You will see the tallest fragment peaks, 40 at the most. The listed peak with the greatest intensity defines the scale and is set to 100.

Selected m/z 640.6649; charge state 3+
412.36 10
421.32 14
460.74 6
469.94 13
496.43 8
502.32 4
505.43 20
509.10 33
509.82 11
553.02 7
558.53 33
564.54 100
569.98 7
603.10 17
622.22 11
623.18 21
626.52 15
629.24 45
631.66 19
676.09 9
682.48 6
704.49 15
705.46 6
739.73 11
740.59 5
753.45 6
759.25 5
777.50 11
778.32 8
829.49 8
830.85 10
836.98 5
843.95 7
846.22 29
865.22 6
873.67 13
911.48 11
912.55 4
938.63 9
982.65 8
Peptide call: NDPDKVLEAPHTTVIDR, 99%
Modifications: none
Molecular formula: C82H134N24O29
Precursor mass error: -1.0 ppm
Matched intensity: 49%
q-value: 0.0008
Taxon: Staphylococcus aureus
Residues the ladder does not order: N1-D2, P3-K5, V14-D16
Fragment ions:
y4 502.32
y6 704.49
y7^2 421.32
y8 938.63
y8^2 469.94
y9^2 505.43
y10^2 569.98
y11^2 626.52
y12^2 676.09
y15^2 846.22
y15^3 564.54
b8 911.48
b9 982.65
b16^2 873.67
y9-H2O^2 496.43
y6+i 705.46
b8+i 912.55

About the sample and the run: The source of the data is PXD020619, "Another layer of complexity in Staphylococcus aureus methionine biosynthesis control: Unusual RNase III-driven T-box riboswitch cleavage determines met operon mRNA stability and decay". The material is from Staphylococcus aureus subsp. aureus str. Newman. Sample conditions: strain: Newman; material: cells; medium: chemically defined medium without methionine; treatment: methionine addition after methionine deprivation; dose: 10 mM methionine. The proteins underwent trypsin digestion. The fragment scans are low resolution (about ±0.5 m/z).